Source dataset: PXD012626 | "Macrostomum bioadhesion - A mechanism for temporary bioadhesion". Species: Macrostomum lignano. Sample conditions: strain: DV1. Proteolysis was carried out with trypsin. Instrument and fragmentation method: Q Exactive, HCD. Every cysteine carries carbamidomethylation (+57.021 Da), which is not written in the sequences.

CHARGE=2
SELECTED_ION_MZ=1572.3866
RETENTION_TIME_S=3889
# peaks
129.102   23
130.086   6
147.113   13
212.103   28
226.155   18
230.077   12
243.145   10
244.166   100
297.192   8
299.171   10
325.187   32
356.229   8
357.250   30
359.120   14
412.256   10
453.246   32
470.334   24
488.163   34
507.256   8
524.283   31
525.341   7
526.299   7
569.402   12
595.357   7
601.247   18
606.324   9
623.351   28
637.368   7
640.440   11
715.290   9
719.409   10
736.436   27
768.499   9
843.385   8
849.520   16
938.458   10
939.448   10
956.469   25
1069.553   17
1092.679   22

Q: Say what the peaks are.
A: 129.102 y1-H2O; 130.086 y1-NH3; 147.113 y1; 212.103 int PN; 226.155 y2-H2O; 230.077 b2; 243.145 int NK; 244.166 y2; 299.171 int QAV; 325.187 int LPN; 356.229 int LNK; 357.250 y3; 359.120 b3; 412.256 int IQAV; 453.246 int PNIQ; 470.334 y4; 488.163 b4; 524.283 int PNIQA; 569.402 y5; 601.247 b5; 623.351 int PNIQAV; 640.440 y6; 715.290 b6; 768.499 y7; 843.385 b7; 938.458 b8-H2O; 939.448 b8-NH3; 956.469 b8; 1069.553 b9; 1092.679 y10

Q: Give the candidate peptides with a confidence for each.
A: NDEELNKLLSGVTIAQGGVLPNIQAVLLPK
Reliability: 99%